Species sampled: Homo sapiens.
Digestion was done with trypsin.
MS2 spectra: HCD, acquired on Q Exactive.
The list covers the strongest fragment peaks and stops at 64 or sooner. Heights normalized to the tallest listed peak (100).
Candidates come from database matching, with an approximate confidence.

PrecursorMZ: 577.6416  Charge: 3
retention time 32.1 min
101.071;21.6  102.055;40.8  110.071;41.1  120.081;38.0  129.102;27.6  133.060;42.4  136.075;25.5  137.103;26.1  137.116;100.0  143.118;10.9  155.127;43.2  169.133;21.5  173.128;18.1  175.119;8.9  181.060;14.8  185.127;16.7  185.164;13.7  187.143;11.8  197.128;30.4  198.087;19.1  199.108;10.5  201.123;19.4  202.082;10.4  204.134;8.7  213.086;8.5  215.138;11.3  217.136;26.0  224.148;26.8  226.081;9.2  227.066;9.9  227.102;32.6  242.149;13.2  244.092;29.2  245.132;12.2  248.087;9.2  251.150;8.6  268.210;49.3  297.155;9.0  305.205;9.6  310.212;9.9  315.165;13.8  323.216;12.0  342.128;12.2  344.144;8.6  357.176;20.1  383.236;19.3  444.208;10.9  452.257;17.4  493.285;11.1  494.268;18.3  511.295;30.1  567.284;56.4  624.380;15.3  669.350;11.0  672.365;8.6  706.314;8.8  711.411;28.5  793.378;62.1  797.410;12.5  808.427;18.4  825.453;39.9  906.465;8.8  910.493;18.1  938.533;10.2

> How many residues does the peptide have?
It contains 15 residues.

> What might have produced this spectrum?
* SK[Label:13C(6)15N(2)]VEDPEINSIQDIK[Label:13C(6)15N(2)] (confidence 99%)

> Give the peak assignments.
155.127 = y1 | 268.210 = y2 | 383.236 = y3 | 511.295 = y4 | 624.380 = y5 | 711.411 = y6 | 825.453 = y7 | 938.533 = y8 | 224.148 = b2 | 323.216 = b3 | 452.257 = b4 | 567.284 = b5 | 793.378 = b7 | 906.465 = b8 | 137.116 = y1-18 | 493.285 = y4-18 | 494.268 = y4-17 | 808.427 = y7-17 | 305.205 = b3-18 | 297.155 = int(INS-18) | 315.165 = int(INS) | 342.128 = int(EDP) | 344.144 = int(VED) | 357.176 = int(EIN) | 444.208 = int(EINS) | 101.071 = Q immonium | 102.055 = E immonium

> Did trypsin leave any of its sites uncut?
Missed cleavages: none.

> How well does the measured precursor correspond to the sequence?
From the calculated m/z, 577.6429, an error of -2.3 ppm follows.